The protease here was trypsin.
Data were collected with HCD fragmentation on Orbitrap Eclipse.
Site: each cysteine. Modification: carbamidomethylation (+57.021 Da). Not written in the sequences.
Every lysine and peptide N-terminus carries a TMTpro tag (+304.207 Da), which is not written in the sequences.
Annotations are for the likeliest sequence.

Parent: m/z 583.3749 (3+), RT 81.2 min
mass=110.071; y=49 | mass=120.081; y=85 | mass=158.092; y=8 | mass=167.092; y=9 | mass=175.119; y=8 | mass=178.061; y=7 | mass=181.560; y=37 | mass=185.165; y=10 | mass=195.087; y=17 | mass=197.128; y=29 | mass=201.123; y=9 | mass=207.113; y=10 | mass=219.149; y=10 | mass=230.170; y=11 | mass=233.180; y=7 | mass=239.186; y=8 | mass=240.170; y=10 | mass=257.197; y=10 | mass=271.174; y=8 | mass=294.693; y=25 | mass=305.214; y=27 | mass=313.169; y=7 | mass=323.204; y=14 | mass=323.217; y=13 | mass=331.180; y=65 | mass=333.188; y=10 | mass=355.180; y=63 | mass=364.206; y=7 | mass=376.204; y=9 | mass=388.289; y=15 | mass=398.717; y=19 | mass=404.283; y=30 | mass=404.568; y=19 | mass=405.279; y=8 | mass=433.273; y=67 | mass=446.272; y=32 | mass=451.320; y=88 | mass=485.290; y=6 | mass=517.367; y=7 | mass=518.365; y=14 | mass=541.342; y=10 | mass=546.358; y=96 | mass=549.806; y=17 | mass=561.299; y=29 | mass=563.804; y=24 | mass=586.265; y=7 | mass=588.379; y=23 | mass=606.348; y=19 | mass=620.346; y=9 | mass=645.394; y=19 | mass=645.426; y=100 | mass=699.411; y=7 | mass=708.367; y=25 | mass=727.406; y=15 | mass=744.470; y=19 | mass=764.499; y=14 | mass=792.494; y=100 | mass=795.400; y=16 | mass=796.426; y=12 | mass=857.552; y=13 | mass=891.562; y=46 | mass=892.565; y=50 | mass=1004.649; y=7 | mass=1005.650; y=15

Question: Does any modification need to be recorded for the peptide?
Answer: No, none.

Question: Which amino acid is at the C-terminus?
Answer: It is lysine (K).

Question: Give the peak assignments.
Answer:
- y1 +K, 451.320
- y2 +H, 588.379
- y2²⁺, 294.693
- y3 +G, 645.394
- y3²⁺, 323.204
- y4 +V, 744.470
- y5 +L, 857.552
- b1 +Q, 433.273
- b2 +I, 546.358
- b3 +V, 645.426
- b4 +F, 792.494
- b5 +V, 891.562
- b6 +L, 1004.649
- a1, 405.279
- a2, 518.365
- a4, 764.499
- internal-GH-CO, 167.092
- internal-GH, 195.087
- immonium H, 110.071
- immonium F, 120.081
- intact tag, 305.214
- b5 iso1, 892.565

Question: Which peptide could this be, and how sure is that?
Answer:
1. QIVFVLVGHK (99%)

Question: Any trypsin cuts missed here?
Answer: Count: 0.

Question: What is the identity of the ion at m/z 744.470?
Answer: That's y4 at m/z 744.470, in other words the last 4 residues (VGHK), charge 1+.

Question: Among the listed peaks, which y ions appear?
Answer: y1, y2, y3, y4 and y5.

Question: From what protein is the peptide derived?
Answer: Ras-related protein Rab-39B (RAB39B, Q96DA2), residues 115 to 124.